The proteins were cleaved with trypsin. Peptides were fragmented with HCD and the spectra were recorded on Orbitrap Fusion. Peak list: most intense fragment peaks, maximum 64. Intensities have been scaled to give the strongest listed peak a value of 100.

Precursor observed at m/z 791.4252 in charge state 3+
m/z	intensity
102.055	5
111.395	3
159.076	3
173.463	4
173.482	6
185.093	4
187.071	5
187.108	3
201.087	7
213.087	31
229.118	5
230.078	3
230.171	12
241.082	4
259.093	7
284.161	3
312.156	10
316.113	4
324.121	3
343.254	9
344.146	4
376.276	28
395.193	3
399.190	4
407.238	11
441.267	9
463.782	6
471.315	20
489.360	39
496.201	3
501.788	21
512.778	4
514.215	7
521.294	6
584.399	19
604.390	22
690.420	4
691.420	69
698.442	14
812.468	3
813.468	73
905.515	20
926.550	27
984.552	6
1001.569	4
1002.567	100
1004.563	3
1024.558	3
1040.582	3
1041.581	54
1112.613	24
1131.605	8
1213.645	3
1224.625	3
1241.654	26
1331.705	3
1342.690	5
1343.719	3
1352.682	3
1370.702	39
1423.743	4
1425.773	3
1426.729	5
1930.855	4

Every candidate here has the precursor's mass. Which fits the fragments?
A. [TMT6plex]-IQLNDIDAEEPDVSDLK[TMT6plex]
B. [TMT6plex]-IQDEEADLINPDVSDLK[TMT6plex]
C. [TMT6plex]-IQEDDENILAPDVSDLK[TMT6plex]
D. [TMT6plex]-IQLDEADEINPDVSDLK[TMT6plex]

Choice A, [TMT6plex]-IQLNDIDAEEPDVSDLK[TMT6plex].

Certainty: 0.99
Ions assigned: 376.276 is y1; 489.360 is y2; 604.390 is y3; 691.420 is y4; 905.515 is y6; 1002.567 is y7; 501.788 is y7²⁺; 1131.605 is y8; 343.254 is b1; 471.315 is b2; 584.399 is b3; 698.442 is b4; 813.468 is b5; 926.550 is b6; 1041.581 is b7; 1112.613 is b8; 1241.654 is b9; 1370.702 is b10; 984.552 is y7-H2O; 1024.558 is b7-NH3; 1224.625 is b9-NH3; 1352.682 is b10-H2O; 159.076 is int. DA-CO; 185.093 is int. PD-CO; 187.071 is int. DA; 187.108 is int. VS; 201.087 is int. AE; 213.087 is int. PD; 229.118 is int. DI; 230.078 is int. ND; 241.082 is int. EE-H2O; 259.093 is int. EE; 312.156 is int. PDV; 316.113 is int. DAE; 344.146 is int. DID; 399.190 is int. PDVS; 514.215 is int. PDVSD; 102.055 is immonium E; 230.171 is whole tag